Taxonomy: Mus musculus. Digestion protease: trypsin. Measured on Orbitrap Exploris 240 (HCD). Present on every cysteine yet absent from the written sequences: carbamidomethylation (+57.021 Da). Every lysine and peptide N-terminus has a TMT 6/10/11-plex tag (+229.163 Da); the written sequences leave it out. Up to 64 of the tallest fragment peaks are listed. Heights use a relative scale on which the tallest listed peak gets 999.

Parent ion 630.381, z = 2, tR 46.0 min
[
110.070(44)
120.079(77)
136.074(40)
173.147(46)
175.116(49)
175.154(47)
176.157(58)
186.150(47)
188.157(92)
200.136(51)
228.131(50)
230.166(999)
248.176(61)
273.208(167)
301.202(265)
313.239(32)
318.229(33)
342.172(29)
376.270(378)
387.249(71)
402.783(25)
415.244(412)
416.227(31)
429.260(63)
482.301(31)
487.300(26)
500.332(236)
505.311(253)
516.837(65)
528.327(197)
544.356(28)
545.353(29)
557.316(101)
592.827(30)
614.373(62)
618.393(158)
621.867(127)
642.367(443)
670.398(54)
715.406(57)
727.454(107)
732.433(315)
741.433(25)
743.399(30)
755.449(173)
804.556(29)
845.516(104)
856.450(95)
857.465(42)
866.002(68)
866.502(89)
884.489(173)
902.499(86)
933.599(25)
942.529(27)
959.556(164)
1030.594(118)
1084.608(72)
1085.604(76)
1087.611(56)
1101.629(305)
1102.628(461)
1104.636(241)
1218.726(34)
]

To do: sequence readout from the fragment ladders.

At charge 2+, a precursor m/z of 630.381 gives a neutral mass of 1258.747 Da.

y series, C-terminal residue first, counted from water plus a proton (19.018):
y1 376.270: +357.252 = K(+229.16)
y2 505.311: +129.041 = E
y3 618.393: +113.082 = L/I
y4 732.433: +114.040 = N
y5 845.516: +113.083 = L/I
y6 959.556: +114.040 = N
MH+ - last y ion: 300.20 = A with the terminal +229.16

The b ions, taken from the N-terminus, build up from a proton (1.007):
b1 301.202: +300.195 = A with the terminal +229.16
b2 415.244: +114.042 = N
b3 528.327: +113.083 = L/I
b4 642.367: +114.040 = N
b5 755.449: +113.082 = L/I
b6 884.489: +129.040 = E
Final b -> MH+ less water: 357.26 = K(+229.16)

The matched peptide is ANINIEK, calculated mass 1258.765 Da. Telling L from I takes more than these masses.

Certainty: confident
Annotation: y1 at 376.270; y2 at 505.311; y3 at 618.393; y4 at 732.433; y5 at 845.516; y6 at 959.556; b1 at 301.202; b2 at 415.244; b3 at 528.327; b4 at 642.367; b5 at 755.449; b6 at 884.489; y2-H2O at 487.300; y4-NH3 at 715.406; y6-NH3 at 942.529; a1 at 273.208; a2 at 387.249; a3 at 500.332; a4 at 614.373; a5 at 727.454; p-NH3++ at 621.867; internal-NI-CO at 200.136; internal-NI at 228.131; internal-NIN at 342.172; cleaved tag at 230.166